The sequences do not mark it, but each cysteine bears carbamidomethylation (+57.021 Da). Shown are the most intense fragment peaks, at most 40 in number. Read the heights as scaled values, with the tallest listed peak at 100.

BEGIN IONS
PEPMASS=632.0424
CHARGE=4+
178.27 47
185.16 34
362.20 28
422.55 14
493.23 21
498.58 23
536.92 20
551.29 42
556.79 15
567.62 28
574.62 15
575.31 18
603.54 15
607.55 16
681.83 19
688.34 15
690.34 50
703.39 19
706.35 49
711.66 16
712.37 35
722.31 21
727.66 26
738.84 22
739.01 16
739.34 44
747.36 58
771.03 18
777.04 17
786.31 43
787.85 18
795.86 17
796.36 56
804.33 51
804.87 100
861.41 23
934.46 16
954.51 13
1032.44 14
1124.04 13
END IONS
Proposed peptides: no confident match
Measured neutral mass: 2524.140 Da

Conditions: Organisms in this study: Saccharomyces cerevisiae and Homo sapiens. Sample conditions: extract: phosphopeptides (Fe(III)-IMAC enrichment). Mass spectrometer used: Orbitrap Fusion Lumos.